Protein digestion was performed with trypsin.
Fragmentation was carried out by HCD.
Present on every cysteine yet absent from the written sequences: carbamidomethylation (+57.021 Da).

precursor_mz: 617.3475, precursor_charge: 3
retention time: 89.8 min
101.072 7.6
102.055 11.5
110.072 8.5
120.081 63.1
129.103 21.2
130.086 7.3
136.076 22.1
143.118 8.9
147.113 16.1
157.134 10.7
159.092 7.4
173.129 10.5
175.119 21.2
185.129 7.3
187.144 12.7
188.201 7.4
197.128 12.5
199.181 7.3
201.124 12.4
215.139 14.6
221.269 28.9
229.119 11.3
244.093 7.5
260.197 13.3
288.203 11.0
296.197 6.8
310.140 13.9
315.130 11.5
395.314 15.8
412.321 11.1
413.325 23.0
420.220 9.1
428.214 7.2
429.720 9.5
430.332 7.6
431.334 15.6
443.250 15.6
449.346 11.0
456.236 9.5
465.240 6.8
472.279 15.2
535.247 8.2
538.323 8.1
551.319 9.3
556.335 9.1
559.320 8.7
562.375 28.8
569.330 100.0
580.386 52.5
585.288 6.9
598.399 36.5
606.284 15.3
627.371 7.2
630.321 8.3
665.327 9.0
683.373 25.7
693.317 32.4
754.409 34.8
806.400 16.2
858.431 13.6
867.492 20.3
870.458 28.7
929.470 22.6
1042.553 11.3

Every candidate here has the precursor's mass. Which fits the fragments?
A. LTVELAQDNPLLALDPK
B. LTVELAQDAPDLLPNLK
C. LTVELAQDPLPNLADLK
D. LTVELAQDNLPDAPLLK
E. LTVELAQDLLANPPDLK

E fits best. Matched b and y ion counts: 7 for A, 7 for B, 7 for C, 8 for D and 12 for E.

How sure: 0.99
Peaks accounted for: 101.07 (imm Q), 102.06 (imm E), 129.10 (y1-H2O), 130.09 (y1-NH3), 147.11 (y1), 187.14 (a2), 197.13 (b2-H2O), 215.14 (b2), 260.20 (y2), 296.20 (b3-H2O), 310.14 (internal PPD), 315.13 (internal AQD), 428.21 (internal LAQD), 443.25 (b4), 472.28 (y4), 538.32 (b5-H2O), 551.32 (y5-H2O), 556.34 (b5), 569.33 (y5), 627.37 (b6), 683.37 (y6), 754.41 (y7), 867.49 (y8), 870.46 (b8)